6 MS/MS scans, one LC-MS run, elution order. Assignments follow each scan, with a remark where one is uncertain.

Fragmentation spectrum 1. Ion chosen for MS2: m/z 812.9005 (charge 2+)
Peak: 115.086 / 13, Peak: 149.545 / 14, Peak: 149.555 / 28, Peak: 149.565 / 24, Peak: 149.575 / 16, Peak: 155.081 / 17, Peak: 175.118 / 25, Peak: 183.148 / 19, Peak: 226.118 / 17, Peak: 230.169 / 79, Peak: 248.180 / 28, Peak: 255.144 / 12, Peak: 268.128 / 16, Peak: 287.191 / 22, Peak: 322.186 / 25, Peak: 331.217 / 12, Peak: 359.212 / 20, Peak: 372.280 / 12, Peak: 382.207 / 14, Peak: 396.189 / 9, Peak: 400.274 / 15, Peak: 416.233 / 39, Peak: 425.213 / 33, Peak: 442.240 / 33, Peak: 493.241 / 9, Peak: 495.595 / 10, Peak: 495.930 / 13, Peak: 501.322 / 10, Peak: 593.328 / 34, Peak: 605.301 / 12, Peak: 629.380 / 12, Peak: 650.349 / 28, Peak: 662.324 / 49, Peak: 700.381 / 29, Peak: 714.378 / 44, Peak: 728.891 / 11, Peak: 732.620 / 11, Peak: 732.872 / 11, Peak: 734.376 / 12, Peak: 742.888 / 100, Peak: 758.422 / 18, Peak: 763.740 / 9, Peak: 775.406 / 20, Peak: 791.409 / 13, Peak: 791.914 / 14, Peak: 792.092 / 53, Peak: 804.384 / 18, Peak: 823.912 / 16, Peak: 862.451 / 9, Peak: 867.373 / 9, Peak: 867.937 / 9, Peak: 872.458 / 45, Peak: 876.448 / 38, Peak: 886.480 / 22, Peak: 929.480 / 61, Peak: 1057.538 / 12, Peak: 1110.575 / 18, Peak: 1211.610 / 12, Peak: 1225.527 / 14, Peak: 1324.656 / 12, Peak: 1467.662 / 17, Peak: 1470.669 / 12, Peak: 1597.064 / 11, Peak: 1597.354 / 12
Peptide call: [TMT6plex]-GISQEQM[Carbamidomethyl]NEFR 15%; else [TMT6plex]-GISQE[Carbamidomethyl]QMNEFR 10%; else [TMT6plex]-GISQEQMNE[Carbamidomethyl]FR 10%; else none of these 65%
Peak identities (best match): 230.169 is whole tag, 872.458 is b6, 175.118 is y1, 322.186 is y2, 287.191 is b1, 804.384 is precursor-NH3++, 400.274 is b2, 1225.527 is y9, 372.280 is a2

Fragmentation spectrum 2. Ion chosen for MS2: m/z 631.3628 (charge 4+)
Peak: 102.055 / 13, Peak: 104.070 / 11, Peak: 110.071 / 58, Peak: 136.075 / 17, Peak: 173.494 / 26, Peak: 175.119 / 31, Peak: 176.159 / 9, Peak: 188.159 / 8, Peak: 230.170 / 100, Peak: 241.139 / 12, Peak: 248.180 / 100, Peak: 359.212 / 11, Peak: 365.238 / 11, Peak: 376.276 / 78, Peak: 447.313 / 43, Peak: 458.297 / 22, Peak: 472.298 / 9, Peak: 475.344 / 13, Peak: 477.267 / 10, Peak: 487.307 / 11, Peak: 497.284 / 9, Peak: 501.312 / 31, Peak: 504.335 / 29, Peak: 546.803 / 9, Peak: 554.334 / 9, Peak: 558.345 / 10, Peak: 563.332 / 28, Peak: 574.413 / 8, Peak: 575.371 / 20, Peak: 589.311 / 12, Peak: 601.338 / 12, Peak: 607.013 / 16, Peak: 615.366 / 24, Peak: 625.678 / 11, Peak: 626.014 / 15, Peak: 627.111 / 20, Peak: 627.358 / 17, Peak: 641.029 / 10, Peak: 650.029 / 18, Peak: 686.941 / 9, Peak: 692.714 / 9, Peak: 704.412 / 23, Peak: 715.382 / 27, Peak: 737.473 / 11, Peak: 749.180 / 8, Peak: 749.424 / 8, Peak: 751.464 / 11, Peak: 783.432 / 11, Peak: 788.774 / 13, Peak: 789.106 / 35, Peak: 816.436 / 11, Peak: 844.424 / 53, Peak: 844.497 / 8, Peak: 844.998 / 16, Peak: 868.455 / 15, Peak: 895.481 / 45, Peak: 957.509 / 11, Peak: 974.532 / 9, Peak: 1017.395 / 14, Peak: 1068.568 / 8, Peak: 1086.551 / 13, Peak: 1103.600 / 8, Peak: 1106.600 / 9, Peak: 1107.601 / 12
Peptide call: [TMT6plex]-K[TMT6plex]LAEK[TMT6plex]DEE[Carbamidomethyl]MEQAK[TMT6plex] 65%; else none of these 35%
Peak identities: 230.170 is whole tag, 376.276 is y1, 447.313 is y2, 501.312 is b7+++, 563.332 is b8+++, 704.412 is y4, 458.297 is b6+++, 627.111 is precursor-NH3++++, 575.371 is y3, 650.029 is b10+++, 627.358 is precursor-NH3++++ iso1, 607.013 is b9+++, 844.998 is b8++ iso1, 102.055 is immonium E, 751.464 is b7++, 558.345 is y3-NH3, 686.941 is b6++, 974.532 is b10++, 692.714 is b11+++, 844.497 is b8++

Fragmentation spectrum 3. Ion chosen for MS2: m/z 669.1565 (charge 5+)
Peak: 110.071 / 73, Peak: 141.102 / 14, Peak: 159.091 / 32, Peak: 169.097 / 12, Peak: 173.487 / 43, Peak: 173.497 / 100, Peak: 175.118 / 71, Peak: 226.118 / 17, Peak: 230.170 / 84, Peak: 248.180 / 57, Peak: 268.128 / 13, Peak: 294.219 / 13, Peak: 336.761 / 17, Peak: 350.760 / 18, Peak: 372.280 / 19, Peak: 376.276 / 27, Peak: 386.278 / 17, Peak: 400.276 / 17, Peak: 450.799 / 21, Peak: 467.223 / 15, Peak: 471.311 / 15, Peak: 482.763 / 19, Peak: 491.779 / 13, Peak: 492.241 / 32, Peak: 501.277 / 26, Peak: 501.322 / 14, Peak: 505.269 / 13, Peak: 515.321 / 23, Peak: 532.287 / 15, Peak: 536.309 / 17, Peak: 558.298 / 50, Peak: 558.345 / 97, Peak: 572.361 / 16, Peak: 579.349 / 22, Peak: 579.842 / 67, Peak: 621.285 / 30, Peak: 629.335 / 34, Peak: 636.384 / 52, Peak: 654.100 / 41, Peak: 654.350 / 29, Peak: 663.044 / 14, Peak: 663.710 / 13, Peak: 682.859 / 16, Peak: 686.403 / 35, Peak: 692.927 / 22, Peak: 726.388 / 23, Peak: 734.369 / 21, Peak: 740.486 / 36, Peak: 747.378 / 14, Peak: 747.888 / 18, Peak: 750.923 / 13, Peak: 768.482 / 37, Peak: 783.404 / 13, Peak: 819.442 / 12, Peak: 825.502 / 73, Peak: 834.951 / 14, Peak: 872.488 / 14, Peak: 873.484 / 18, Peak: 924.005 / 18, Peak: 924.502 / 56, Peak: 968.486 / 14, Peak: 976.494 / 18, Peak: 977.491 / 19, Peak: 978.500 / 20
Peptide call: [TMT6plex]-GLTGPIGPP[Oxidation]GPAGAP[Oxidation]GDK[TMT6plex]GETGPSGPAGPTGAR 35%; else none of these 65%
Peak identities: 558.345 is b4, 230.170 is whole tag, 825.502 is b7, 175.118 is y1, 558.298 is y6, 768.482 is b6, 740.486 is a6, 629.335 is y7, 501.277 is y5, 726.388 is y8, 977.491 is y19++, 372.280 is a2, 226.118 is internal-GPA, 400.276 is b2, 467.223 is internal-P[Oxidation]GPAGA, 501.322 is b3, 968.486 is y19-H2O++, 834.951 is y16++, 268.128 is internal-GPP[Oxidation], 783.404 is y9

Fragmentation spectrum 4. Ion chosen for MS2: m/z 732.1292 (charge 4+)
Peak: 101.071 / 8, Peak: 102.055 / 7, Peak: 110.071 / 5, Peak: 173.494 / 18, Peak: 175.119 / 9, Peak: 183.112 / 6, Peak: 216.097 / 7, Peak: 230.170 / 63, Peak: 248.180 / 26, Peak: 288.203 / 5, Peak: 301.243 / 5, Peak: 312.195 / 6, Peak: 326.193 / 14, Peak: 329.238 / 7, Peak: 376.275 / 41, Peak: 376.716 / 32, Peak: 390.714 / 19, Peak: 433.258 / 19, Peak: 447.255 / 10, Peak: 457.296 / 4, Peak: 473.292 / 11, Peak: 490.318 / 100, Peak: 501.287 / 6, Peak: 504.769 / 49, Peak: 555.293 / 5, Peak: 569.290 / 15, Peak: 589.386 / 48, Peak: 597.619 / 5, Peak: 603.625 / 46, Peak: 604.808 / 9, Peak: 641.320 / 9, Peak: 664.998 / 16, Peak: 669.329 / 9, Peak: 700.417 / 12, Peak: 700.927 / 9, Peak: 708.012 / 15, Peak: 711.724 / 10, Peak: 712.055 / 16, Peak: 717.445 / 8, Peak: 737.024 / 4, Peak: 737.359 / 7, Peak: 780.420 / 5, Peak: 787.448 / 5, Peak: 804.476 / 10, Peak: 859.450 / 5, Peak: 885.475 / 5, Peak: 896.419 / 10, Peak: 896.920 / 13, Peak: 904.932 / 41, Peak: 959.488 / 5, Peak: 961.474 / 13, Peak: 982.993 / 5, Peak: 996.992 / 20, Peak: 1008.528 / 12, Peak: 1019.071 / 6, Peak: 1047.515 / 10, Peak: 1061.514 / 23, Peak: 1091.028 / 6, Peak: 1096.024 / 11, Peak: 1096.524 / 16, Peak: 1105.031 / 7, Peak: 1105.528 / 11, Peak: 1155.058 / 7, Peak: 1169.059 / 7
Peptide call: [TMT6plex]-VQH[Carbamidomethyl]ELDEAEERADIAESQVNK[TMT6plex] 90%
Elemental formula: C117[13C]8H203N33[15N]2O45
Bonds covered: 17 of 20
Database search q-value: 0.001
Peak identities: 490.318 is y2, 230.170 is whole tag, 504.769 is b6++, 589.386 is y3, 603.625 is b13+++, 904.932 is b13++, 376.275 is y1, 1061.514 is b16++, 996.992 is b15++, 390.714 is b4++, 664.998 is b15+++, 1096.524 is b17-NH3++, 569.290 is b7++, 708.012 is b16+++, 326.193 is b3++, 896.920 is b13-NH3++ iso1, 961.474 is b14++, 700.417 is y4-NH3, 1008.528 is b6, 473.292 is y2-NH3, 1096.024 is b17-H2O++, 1105.528 is b17++ iso1, 447.255 is b5++, 804.476 is y5, 896.419 is b13-NH3++, 669.329 is b9++, 641.320 is b14+++, 604.808 is b8++, 101.071 is immonium Q, 717.445 is y4, 102.055 is immonium E, 1169.059 is b18++, 1105.031 is b17++, 216.097 is internal-SQ, 329.238 is b1, 737.359 is b17+++ iso1, 110.071 is immonium H, 787.448 is y5-NH3, 959.488 is y15++, 301.243 is a1, 780.420 is b4, 859.450 is y13++, 457.296 is b2, 737.024 is b17+++

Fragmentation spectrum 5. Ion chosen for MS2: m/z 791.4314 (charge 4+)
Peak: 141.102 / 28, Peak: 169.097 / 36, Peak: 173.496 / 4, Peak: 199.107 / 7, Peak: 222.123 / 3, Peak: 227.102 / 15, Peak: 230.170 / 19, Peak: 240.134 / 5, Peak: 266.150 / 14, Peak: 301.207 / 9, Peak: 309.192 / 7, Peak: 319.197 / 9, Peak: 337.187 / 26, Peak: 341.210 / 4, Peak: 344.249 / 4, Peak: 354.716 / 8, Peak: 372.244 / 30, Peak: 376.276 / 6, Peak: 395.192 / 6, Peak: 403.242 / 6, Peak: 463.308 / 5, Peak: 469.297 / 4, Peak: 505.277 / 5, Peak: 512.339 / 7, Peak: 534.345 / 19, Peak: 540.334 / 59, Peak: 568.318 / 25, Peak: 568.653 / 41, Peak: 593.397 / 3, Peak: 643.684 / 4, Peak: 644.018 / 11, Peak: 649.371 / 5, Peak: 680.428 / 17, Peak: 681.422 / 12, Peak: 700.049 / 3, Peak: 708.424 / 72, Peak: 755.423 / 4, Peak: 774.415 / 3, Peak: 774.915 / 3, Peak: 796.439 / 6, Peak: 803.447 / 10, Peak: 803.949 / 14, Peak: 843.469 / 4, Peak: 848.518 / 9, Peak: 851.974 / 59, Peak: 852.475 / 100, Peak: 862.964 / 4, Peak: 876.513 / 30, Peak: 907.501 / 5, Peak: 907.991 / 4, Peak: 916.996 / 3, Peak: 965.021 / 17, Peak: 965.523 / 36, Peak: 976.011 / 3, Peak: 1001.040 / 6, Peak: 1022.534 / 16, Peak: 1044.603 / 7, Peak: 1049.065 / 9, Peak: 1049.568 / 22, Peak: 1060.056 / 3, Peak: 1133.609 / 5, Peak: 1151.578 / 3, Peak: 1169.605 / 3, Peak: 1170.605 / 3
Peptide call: [TMT6plex]-AAPAPAPAPAPAPEPPK[TMT6plex]EPEFDASK[TMT6plex] with a sodium ion in place of a proton (+21.982 Da) (unlocalised) 90%
Peak identities: 852.475 is y11++ iso1, 708.424 is b6, 851.974 is y11++, 540.334 is b4, 568.653 is y11+++ iso1, 169.097 is internal-AP, 876.513 is b8, 372.244 is b2, 141.102 is internal-AP-CO, 337.187 is internal-APAP, 568.318 is y11+++, 534.345 is y3, 230.170 is whole tag, 680.428 is a6, 1022.534 is y7, 227.102 is internal-EP, 266.150 is internal-PAP, 803.949 is y10++ iso1, 803.447 is y10++, 848.518 is a8, 301.207 is b1, 199.107 is internal-EP-CO, 1044.603 is b10, 512.339 is a4, 376.276 is y1, 796.439 is y5, 463.308 is y2, 649.371 is y4, 505.277 is internal-PAPAPA, 240.134 is internal-APA, 344.249 is a2, 469.297 is b3, 1060.056 is y15++, 1151.578 is y8, 1170.605 is y18-H2O++, 976.011 is y13++

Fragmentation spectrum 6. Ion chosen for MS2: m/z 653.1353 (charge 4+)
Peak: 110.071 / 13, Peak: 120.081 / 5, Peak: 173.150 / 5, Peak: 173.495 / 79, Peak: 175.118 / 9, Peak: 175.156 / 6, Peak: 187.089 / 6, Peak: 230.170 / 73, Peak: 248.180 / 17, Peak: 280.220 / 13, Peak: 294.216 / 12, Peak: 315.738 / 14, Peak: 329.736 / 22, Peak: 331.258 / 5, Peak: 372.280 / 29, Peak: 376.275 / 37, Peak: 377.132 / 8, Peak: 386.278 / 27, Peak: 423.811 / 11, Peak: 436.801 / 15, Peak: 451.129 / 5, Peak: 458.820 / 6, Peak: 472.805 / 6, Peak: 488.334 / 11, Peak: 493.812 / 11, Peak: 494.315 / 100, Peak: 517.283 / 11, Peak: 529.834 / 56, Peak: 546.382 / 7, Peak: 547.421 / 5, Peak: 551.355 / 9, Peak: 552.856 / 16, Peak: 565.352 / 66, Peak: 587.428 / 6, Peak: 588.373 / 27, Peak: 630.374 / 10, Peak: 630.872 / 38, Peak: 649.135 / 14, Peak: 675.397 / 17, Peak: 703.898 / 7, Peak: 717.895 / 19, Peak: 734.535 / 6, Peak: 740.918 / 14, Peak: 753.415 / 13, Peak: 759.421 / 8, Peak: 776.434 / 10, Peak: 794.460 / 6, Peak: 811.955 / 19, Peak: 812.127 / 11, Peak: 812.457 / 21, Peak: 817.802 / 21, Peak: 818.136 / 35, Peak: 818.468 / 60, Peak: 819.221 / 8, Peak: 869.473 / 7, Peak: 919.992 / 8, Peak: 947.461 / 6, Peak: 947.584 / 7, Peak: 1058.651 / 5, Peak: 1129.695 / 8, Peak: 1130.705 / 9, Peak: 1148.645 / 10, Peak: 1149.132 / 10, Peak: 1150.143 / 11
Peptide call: [TMT6plex]-K[TMT6plex]ALTDAGC[Carbamidomethyl]NLNPLQYIK[TMT6plex] via the M+3 peak 40%; else none of these 60%
Peak identities: 494.315 is b5++, 230.170 is whole tag, 529.834 is b6++, 376.275 is y1, 386.278 is b3++, 329.736 is b2++, 436.801 is b4++, 294.216 is b1++, 587.428 is b1, 1058.651 is b6

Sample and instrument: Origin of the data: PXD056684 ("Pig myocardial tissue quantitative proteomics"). Sample source (organism): Sus scrofa domesticus. The sample: strain: Large White; material: myocardial tissue. Cleaved with trypsin. Fragment spectra were generated by HCD and measured on Orbitrap Fusion.